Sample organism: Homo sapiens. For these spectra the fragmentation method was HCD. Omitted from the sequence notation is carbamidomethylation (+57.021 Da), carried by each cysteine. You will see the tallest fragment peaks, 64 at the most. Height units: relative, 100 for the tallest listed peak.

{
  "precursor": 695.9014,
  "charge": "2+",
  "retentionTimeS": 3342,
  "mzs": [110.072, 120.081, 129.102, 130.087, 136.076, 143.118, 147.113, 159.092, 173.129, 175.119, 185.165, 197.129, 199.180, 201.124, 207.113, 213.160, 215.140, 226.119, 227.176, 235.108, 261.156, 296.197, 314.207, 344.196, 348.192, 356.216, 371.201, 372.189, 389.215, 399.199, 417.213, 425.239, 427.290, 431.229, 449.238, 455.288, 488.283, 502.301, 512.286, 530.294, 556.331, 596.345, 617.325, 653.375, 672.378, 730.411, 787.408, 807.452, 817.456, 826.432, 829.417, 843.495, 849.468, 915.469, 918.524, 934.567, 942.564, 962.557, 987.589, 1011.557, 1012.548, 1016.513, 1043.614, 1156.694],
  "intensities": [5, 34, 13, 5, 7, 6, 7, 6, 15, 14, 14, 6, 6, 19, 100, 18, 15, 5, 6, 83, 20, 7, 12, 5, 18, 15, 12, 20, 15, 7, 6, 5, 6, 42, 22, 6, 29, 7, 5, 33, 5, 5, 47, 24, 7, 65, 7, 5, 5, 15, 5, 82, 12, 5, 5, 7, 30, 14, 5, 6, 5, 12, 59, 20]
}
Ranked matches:
  SFITVLIEVQNK (almost certain, 99%)
Chemical formula: C64H107N15O19
Calculated monoisotopic mass: 1389.7868 Da
Backbone bonds with an ion: 10 of 11
Neutral mass: 1389.788 Da
Stretches of unproven order: S1-F2
Fragment annotation: 147.113 y1 | 261.156 y2 | 389.215 y3 | 488.283 y4 | 617.325 y5 | 730.411 y6 | 843.495 y7 | 942.564 y8 | 1043.614 y9 | 1156.694 y10 | 235.108 b2 | 348.192 b3 | 449.238 b4 | 129.102 y1-H2O | 130.087 y1-NH3 | 372.189 y3-NH3 | 431.229 b4-H2O | 530.294 b5-H2O | 207.113 a2 | 173.129 internal-TV-CO | 185.165 internal-VL-CO | 197.129 internal-IT-H2O | 199.180 internal-LI-CO | 201.124 internal-TV | 213.160 internal-VL | 215.140 internal-IT | 227.176 internal-LI | 296.197 internal-ITV-H2O | 314.207 internal-ITV | 356.216 internal-LIE | 427.290 internal-ITVL | 455.288 internal-VLIE | 120.081 imm(F)